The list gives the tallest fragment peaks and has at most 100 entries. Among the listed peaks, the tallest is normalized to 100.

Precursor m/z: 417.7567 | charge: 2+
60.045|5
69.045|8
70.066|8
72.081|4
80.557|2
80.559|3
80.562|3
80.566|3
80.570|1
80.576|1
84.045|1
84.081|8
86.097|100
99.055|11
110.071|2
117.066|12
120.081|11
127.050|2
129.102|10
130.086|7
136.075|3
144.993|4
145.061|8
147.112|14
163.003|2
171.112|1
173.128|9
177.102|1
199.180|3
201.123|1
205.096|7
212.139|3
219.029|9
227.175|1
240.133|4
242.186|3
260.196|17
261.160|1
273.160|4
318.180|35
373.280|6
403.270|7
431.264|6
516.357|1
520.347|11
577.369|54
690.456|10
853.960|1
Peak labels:
| m/z | ion |
|---|---|
| 147.112 | y1 +K |
| 260.196 | y2 +L |
| 373.280 | y3 +L |
| 520.347 | y4 +F |
| 577.369 | y5 +G |
| 690.456 | y6 +L |
| 145.061 | b2 +GS |
| 129.102 | y1-H2O |
| 130.086 | y1-NH3 |
| 242.186 | y2-H2O |
| 127.050 | b2-H2O |
| 240.133 | b3-H2O |
| 117.066 | a2 |
| 171.112 | int LG |
| 173.128 | int SL-CO |
| 177.102 | int GF-CO |
| 199.180 | int LL-CO |
| 201.123 | int SL |
| 205.096 | int GF |
| 227.175 | int LL |
| 261.160 | int FL |
| 318.180 | int LGF |
| 431.264 | int LGFL |
| 60.045 | imm. S |
| 84.081 | imm. K-NH3 |
| 86.097 | imm. L/I |
| 120.081 | imm. F |
Possible identities:
#1 GSLGFLLK (99%)
Modified residues: none; Calculated monoisotopic mass: 833.5011 Da; Intensity explained: 81%

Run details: Biological source: Schistosoma mansoni. Proteins were cut into peptides with trypsin. MS/MS acquired on Q Exactive HF.